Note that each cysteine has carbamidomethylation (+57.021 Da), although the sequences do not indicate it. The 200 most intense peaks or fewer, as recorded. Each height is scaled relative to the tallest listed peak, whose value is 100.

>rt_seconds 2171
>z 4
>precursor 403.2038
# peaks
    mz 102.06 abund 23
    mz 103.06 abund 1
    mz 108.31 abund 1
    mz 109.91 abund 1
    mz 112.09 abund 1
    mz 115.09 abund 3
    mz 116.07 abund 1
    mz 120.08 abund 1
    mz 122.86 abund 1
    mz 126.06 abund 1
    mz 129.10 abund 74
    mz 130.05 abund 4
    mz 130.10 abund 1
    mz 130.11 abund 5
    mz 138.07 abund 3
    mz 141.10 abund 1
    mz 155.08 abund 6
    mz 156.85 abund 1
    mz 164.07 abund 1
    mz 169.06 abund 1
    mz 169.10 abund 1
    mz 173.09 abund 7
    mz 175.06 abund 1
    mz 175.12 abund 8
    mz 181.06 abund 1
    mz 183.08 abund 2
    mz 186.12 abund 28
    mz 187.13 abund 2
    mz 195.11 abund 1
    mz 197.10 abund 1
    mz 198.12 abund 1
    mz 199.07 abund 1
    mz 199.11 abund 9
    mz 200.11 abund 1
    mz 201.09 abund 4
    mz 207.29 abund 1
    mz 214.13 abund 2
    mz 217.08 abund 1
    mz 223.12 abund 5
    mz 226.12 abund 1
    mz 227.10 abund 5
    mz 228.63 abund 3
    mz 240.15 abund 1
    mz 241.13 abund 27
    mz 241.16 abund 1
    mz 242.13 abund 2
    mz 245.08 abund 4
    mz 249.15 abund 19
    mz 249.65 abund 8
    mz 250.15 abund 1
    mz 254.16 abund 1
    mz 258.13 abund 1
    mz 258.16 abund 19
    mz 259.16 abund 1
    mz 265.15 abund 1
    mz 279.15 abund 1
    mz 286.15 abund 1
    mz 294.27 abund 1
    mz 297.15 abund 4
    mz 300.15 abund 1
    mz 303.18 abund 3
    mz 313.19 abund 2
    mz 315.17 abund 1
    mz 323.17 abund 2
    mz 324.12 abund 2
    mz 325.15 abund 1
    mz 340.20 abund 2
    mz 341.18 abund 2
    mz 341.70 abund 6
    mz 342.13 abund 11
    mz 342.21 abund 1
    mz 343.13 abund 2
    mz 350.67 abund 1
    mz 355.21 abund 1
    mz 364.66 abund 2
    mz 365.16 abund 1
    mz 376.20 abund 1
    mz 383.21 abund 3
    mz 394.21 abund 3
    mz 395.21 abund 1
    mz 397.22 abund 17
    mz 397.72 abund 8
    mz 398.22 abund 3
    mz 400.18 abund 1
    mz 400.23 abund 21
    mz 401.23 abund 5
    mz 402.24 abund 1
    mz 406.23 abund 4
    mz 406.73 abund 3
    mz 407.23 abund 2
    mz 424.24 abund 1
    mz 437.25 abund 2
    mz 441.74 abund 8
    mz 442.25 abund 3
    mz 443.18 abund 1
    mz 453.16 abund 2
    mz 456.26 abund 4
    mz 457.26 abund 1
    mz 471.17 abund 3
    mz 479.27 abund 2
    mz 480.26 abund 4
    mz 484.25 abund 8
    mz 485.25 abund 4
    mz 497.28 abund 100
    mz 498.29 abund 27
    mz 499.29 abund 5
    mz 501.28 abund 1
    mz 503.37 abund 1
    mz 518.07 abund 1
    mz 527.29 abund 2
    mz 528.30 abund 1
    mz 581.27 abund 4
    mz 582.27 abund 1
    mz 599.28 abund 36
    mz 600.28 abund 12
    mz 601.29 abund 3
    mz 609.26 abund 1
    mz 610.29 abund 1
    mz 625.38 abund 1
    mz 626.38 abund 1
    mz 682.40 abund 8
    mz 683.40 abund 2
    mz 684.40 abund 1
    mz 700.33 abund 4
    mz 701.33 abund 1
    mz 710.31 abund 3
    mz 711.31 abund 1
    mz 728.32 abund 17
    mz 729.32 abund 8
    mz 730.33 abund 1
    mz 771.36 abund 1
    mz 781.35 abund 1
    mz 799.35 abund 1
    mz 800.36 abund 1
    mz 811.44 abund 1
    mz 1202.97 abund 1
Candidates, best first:
* TRPEDEAEGKPPQR	0.99
Modifications: none | Calculated mass: 1608.7856 Da | Error: +0.3 ppm | Matched intensity: 79% | From protein: Sodium- and chloride-dependent taurine transporter (SLC6A6, P31641) | Position in protein: 28-41 | Organism: Homo sapiens | Observed mass: 1608.786 Da | Residues the ladder does not order: T1-R2
Identified fragments: 497.28 [y4] | 599.28 [b5] | 186.12 [int. GK] | 498.29 [y4 iso1] | 241.13 [b2-NH3] | 102.06 [immonium E] | 400.23 [y3] | 249.15 [y4(2+)] | 258.16 [b2] | 397.22 [y7-H2O(2+)] | 728.32 [b6] | 600.28 [b5 iso1] | 342.13 [int. PED] | 199.11 [int. PE-CO] | 682.40 [y6] | 484.25 [b4] | 729.32 [b6 iso1] | 397.72 [y7-H2O(2+) iso1] | 441.74 [y8(2+)] | 175.12 [y1] | 249.65 [y4(2+) iso1] | 173.09 [int. EA-CO] | 341.70 [y6(2+)] | 499.29 [y4 iso2] | 401.23 [y3 iso1] | 227.10 [int. PE] | 700.33 [a6] | 581.27 [b5-H2O] | 245.08 [int. ED] | 456.26 [a4] | 480.26 [y4-NH3] | 406.23 [y7(2+)] | 201.09 [int. EA] | 297.15 [int. EGK-H2O] | 485.25 [b4 iso1] | 406.73 [y7(2+) iso1] | 383.21 [y3-NH3] | 442.25 [y8(2+) iso1] | 303.18 [y2] | 710.31 [b6-H2O] | 398.22 [y7-H2O(2+) iso2] | 471.17 [int. PEDE] | 601.29 [b5 iso2] | 187.13 [int. GK iso1] | 364.66 [b6(2+)] | 183.08 [int. EA-H2O] | 683.40 [y6 iso1] | 242.13 [b2-NH3 iso1] | 323.17 [int. PPQ] | 324.12 [int. PED-H2O] | 479.27 [y4-H2O] | 343.13 [int. PED iso1] | 407.23 [y7(2+) iso2] | 313.19 [y5(2+)] | 300.15 [b5(2+)] | 112.09 [immonium R-NH3] | 625.38 [y5] | 365.16 [b6(2+) iso1] | 254.16 [int. RP] | 226.12 [int. PQ] | 711.31 [b6-H2O iso1] | 217.08 [int. ED-CO] | 355.21 [b3] | 400.18 [b7(2+)] | 195.11 [int. PP] | 259.16 [b2 iso1] | 730.33 [b6 iso2] | 402.24 [y3 iso2] | 198.12 [int. PQ-CO] | 626.38 [y5 iso1] | 286.15 [y2-NH3] | 240.15 [b2-H2O] | 811.44 [y7] | 103.06 [immonium E iso1] | 684.40 [y6 iso2] | 200.11 [int. PE-CO iso1] | 781.35 [b7-H2O] | 250.15 [y4(2+) iso2] | 701.33 [a6 iso1] | 315.17 [int. EGK]

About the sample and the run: Species: Homo sapiens. Sample details: material: cultured cells; method: SILAC triplex (light, medium, heavy), Q Exactive HCD DDA; mixed cell types: embryonic stem cells, embryonic stem cell-derived MSC, bone marrow-derived MSC; extract: cytosolic protein fraction; fraction: 3. The fragments were produced by HCD.